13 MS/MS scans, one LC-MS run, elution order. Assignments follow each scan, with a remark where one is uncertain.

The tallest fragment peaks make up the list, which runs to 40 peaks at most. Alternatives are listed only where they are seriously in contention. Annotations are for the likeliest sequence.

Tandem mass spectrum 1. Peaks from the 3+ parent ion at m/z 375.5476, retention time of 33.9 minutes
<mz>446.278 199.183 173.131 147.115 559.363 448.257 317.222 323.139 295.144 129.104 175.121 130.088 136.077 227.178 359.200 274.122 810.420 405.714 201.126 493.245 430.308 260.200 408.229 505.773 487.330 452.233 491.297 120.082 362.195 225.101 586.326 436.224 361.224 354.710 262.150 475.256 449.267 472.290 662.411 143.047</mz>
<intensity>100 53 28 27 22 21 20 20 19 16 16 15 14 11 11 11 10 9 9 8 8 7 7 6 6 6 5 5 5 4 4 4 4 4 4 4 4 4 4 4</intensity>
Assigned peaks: y_1-H2O = 129.104; y_1-NH3 = 130.088; y_1 = 147.115; a_2 = 173.131; b_2 = 201.126; y_3 = 359.200; y_6 2+ = 362.195; y_7 2+ = 405.714; internal-ISHN = 452.233; y_9 2+ = 505.773; y_5 = 586.326; y_7 = 810.420
Best candidate: ISISHNLPDK with an M+1 precursor
Estimated confidence: firm, 99%
Bond coverage: 7 of 9; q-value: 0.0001

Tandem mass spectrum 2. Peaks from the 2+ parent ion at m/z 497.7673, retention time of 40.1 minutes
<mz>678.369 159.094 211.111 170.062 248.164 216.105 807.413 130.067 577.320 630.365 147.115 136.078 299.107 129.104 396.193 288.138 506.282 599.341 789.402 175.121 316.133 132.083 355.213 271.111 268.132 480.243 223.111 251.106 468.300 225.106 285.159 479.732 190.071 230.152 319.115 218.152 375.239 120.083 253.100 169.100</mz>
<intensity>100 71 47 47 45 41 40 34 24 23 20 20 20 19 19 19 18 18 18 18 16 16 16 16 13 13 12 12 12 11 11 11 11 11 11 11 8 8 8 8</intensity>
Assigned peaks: y_1-H2O = 129.104; y_1 = 147.115; b_2 = 211.111; y_2 = 218.152; b_3-NH3 = 251.106; b_3 = 268.132; y_3 = 355.213; b_4 = 396.193; y_4 = 468.300; y_5 = 599.341
Best candidate: LN[Ammonia-loss]GQMLHAK
Estimated confidence: fair, 70%

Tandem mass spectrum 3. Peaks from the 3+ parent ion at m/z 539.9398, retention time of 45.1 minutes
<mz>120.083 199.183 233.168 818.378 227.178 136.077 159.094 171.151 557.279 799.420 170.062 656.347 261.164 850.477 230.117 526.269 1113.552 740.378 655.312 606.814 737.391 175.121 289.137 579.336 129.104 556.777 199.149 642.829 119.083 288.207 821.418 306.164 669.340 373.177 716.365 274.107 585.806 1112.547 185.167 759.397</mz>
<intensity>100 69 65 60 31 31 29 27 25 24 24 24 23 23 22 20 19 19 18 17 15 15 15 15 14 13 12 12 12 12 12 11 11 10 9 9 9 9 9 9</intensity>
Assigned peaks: imm F = 120.083; imm Y = 136.077; imm W = 159.094; y_1 = 175.121; a_2 = 306.164; y_5 = 579.336; y_10 2+ = 585.806; y_11 2+ = 642.829; y_12 2+ = 716.365; y_7 = 799.420
Best candidate: WFNGEK[Carbamidomethyl]GYGFVTR
Estimated confidence: tentative, 50%
Runners-up: WFNGE[Carbamidomethyl]KGYGFVTR (speculative, 25%)
Same sequence; the site is what is uncertain.

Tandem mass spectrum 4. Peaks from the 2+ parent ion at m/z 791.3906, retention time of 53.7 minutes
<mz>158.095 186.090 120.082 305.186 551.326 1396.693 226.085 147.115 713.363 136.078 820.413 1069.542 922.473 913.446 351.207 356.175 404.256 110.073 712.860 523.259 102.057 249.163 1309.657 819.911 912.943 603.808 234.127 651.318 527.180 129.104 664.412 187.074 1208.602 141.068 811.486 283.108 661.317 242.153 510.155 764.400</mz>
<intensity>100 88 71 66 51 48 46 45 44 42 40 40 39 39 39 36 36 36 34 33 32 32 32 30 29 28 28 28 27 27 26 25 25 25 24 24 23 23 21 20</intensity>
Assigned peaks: imm F = 120.082; y_1-H2O = 129.104; y_1 = 147.115; a_2 = 158.095; b_2 = 186.090; internal-DA = 187.074; y_3 = 305.186; y_4 = 404.256; y_5 = 551.326; y_6 = 664.412; y_7 = 811.486; y_11 = 1208.602; y_12 = 1309.657; y_13 = 1396.693
Best candidate: NASTD[Dehydrated]DANFLFVGTK
Estimated confidence: tentative, 40%
Runners-up: NASTDD[Dehydrated]ANFLFVGTK (tentative, 40%)
Same sequence; the site is what is uncertain.

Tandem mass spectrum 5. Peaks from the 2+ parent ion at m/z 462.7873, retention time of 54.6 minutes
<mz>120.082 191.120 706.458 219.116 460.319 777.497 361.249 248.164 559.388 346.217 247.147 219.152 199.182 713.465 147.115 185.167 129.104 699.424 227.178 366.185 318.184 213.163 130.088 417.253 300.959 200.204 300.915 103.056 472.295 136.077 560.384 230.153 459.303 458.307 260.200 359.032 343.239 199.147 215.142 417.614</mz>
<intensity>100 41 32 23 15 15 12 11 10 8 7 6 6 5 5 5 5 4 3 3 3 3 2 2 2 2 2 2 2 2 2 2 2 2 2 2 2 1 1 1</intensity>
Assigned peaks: imm F = 120.082; y_1-H2O = 129.104; y_1-NH3 = 130.088; y_1 = 147.115; internal-VL-CO = 185.167; a_2 = 191.120; internal-VV = 199.147; internal-VL = 213.163; internal-LT = 215.142; b_2 = 219.116; internal-FV-CO = 219.152; y_2-H2O = 230.153; internal-FV = 247.147; y_2 = 248.164; internal-AFV = 318.184; y_3-H2O = 343.239; internal-FVV = 346.217; y_3 = 361.249; b_3 = 366.185; internal-AFVV = 417.253; internal-FVVL = 459.303; y_4 = 460.319; y_5 = 559.388; y_6 = 706.458; y_7 = 777.497
Best candidate: FAFVVLTK
Estimated confidence: firm, 99%
Bond coverage: 7 of 7; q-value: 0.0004; Cleavage: one end was not made by the enzyme

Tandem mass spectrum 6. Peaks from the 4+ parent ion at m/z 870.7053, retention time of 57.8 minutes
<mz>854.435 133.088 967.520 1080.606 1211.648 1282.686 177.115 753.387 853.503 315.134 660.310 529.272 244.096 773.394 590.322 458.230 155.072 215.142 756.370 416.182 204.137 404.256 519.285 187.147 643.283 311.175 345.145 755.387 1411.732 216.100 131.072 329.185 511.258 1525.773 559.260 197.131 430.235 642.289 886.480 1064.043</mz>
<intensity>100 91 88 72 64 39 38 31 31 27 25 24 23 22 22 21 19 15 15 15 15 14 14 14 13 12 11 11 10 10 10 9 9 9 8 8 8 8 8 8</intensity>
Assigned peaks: no ion series assigned
Best candidate: none found

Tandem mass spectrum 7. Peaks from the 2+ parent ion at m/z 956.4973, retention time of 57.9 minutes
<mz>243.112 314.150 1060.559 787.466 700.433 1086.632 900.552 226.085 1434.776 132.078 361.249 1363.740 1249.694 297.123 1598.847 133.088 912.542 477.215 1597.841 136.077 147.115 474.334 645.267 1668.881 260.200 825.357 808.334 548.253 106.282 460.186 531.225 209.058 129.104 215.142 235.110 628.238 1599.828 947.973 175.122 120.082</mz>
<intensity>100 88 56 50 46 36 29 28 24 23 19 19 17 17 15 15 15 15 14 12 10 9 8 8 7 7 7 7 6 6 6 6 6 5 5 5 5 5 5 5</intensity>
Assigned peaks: y_1-H2O = 129.104; imm Y = 136.077; y_1 = 147.115; internal-IT = 215.142; b_2-NH3 = 226.085; internal-AY = 235.110; b_2 = 243.112; y_2 = 260.200; b_3-NH3 = 297.123; b_3 = 314.150; y_3 = 361.249; b_4-NH3 = 460.186; y_4 = 474.334; b_4 = 477.215; b_5-NH3 = 531.225; b_5 = 548.253; b_6-NH3 = 645.267; y_6 = 700.433; y_7 = 787.466; b_7-NH3 = 808.334; b_7 = 825.357; y_8 = 900.552; y_9 = 1086.632; y_10 = 1249.694; y_11 = 1363.740; y_12 = 1434.776; y_13 = 1597.841; y_13 isotope = 1598.847; y_14 = 1668.881
Best candidate: NQAYANYWLSPEITLK with an M+1 precursor
Estimated confidence: firm, 99%
Bond coverage: 13 of 15; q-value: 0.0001

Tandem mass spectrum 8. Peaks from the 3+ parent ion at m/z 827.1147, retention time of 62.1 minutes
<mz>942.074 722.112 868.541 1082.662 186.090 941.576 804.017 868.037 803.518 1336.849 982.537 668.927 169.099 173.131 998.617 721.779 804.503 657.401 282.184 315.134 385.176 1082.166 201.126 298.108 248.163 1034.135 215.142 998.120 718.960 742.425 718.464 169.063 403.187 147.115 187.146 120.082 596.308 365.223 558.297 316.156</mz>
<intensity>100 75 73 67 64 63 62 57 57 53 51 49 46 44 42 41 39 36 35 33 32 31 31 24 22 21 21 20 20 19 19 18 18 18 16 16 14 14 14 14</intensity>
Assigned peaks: imm F = 120.082; y_1 = 147.115; a_2 = 173.131; b_2 = 201.126; b_3 = 316.156; b_4-H2O = 385.176; b_4 = 403.187; y_6 = 657.401; y_17 2+ = 982.537
Best candidate: SLDSIPIWHNNLN[Deamidated]GIFPSINVK
Estimated confidence: tentative, 55%
Runners-up: SLDSIPIWHNN[Deamidated]LNGIFPSINVK (speculative, 20%); SLDSIPIWHN[Deamidated]NLNGIFPSINVK (speculative, 15%)
Same sequence; the site is what is uncertain.
From protein: Sugar-binding domain-containing protein (KII88_05225, A0AB35FZ24); Taxon: Leuconostoc gelidum

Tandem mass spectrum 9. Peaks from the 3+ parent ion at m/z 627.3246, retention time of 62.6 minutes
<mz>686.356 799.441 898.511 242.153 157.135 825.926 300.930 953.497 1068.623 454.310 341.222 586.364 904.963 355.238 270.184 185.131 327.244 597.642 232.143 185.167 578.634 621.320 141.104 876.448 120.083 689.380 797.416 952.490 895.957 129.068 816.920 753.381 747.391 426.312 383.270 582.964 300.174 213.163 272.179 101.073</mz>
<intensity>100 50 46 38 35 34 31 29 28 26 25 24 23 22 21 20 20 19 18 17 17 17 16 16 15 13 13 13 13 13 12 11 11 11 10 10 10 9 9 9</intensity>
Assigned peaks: a_2 = 101.073; b_2 = 129.068; y_6-H2O 2+ = 341.222; y_5 = 586.364; precursor-H2O 3+ = 621.320; y_12 2+ = 689.380; y_14 2+ = 797.416; y_15-H2O 2+ = 816.920; y_15 2+ = 825.926; y_16 2+ = 876.448; y_17-H2O 2+ = 895.957; y_17 2+ = 904.963
Best candidate: AGTGTDAVIDELLPQLTK, carrying a calcium ion in place of two protons (+37.947 Da) at an undetermined site
Estimated confidence: speculative, 35%

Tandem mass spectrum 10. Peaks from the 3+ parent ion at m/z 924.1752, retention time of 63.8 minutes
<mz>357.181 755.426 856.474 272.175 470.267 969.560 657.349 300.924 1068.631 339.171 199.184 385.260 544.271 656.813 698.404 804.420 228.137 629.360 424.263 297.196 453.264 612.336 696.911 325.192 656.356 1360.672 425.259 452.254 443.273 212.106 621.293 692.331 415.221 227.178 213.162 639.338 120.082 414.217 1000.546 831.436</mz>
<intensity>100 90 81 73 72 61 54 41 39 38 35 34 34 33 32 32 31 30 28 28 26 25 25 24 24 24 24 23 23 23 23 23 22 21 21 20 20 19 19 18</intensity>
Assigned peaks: imm F = 120.082; internal-PGG = 212.106; internal-GGI = 228.137; y_2 = 272.175; internal-PGGI = 325.192; y_3 = 385.260; internal-PGGIV = 424.263; y_15 2+ = 696.911; y_7 = 698.404; y_8 = 755.426; b_8 = 831.436; y_9 = 856.474; y_10 = 969.560; y_11 = 1068.631
Best candidate: AFDPLSTVNGLNM[Oxidation]PGGIVLTGGNAALPR with an M+2 precursor
Estimated confidence: tentative, 60%
Runners-up: AFDPLSTVN[Deamidated]GLNM[Oxidation]PGGIVLTGGNAALPR with an M+1 precursor (speculative, 15%); AFDPLSTVNGLN[Deamidated]M[Oxidation]PGGIVLTGGNAALPR with an M+1 precursor (speculative, 5%); AFDPLSTVNGLNMP[Oxidation]GGIVLTGGNAALPR with an M+2 precursor (speculative, 5%)

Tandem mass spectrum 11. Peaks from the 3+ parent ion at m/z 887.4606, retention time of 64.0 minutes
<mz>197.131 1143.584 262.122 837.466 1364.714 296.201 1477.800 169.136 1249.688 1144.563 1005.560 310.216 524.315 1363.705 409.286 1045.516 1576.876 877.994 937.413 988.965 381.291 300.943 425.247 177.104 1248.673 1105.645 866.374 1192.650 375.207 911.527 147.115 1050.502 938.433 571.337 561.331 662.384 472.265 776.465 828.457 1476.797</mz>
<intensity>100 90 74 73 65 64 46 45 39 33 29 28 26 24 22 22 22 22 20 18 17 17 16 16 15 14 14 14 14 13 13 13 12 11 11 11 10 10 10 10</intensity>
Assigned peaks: a_1 = 177.104; b_2 = 262.122; internal-LPV = 310.216; b_3 = 375.207; b_4 = 472.265; b_5 = 571.337; y_16 2+ = 938.433; y_17 2+ = 988.965; y_18 2+ = 1045.516; y_20 2+ = 1143.584; b_20 2+ = 1144.563
Best candidate: [Carbamidomethyl]-FGLPVITATQMLDSMEENPRPTR
Estimated confidence: speculative, 35%

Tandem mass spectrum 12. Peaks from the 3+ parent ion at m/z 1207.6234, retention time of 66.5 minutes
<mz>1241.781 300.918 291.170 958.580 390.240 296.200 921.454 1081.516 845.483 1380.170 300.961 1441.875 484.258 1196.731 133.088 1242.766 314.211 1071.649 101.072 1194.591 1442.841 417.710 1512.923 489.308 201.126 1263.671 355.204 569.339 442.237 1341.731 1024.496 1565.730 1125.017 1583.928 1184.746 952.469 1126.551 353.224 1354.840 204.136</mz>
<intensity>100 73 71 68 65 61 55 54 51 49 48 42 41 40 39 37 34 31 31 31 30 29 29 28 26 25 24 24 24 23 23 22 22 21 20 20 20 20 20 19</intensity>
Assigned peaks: imm Q = 101.072; y_2 = 204.136; y_3 = 291.170; y_4 = 390.240; internal-PTDK = 442.237; y_5 = 489.308; y_8 = 845.483; b_8 = 921.454; y_9 = 958.580; y_10 = 1071.649; b_22-H2O 2+ = 1125.017; y_11 = 1184.746; y_13 = 1354.840; b_27-NH3 2+ = 1380.170; y_14 = 1441.875; y_15 = 1512.923
Best candidate: FGQPTDKFPTNMAQN[Deamidated]GNTSAASIGLLLNELVVSGK
Estimated confidence: tentative, 60%
Runners-up: FGQPTDKFPTNMAQNGN[Deamidated]TSAASIGLLLNELVVSGK (speculative, 10%); FGQPTDKFPTN[Deamidated]MAQNGNTSAASIGLLLNELVVSGK (speculative, 10%)
From protein: Beta-ketoacyl-[acyl-carrier-protein] synthase III (fabH, A0A9Q3SWI9); Taxon: Leuconostoc gasicomitatum

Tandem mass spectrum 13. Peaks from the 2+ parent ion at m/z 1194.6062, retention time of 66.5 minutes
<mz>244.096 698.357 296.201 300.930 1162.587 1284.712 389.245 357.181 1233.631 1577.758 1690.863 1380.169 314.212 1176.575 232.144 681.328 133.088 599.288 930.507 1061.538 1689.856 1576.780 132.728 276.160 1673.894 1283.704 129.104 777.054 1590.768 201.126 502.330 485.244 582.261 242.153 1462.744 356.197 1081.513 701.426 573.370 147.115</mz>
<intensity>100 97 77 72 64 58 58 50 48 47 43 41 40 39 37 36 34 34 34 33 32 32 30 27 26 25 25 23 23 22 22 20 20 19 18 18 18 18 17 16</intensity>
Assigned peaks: y_1-H2O = 129.104; y_1 = 147.115; internal-QL = 242.153; b_2 = 244.096; y_2 = 276.160; internal-LQN = 356.197; b_3 = 357.181; y_3 = 389.245; b_4 = 485.244; y_4 = 502.330; y_5 = 573.370; b_5-NH3 = 582.261; b_5 = 599.288; b_6-NH3 = 681.328; b_6 = 698.357; y_6 = 701.426; y_8 = 930.507; y_9 = 1061.538; y_10 = 1162.587; y_11 = 1233.631; y_14 = 1576.780; y_15 = 1689.856; y_15 isotope = 1690.863
Best candidate: DQLQNVIDDLATMNDQAIIEK with an M+1 precursor
Estimated confidence: firm, 99%
Bond coverage: 16 of 20; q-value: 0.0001; From protein: Exopolyphosphatase (C122C_0193, A0A9Q3SUC7); Taxon: Leuconostoc gasicomitatum

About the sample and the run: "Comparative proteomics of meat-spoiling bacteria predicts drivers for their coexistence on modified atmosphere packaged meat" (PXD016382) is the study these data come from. Recorded for this sample: material: bacterial cells; medium: meat simulation medium; time: exponential growth phase. Protein digestion was performed with trypsin. The mass spectrometer used was Q Exactive HF-X, with HCD as the fragmentation method.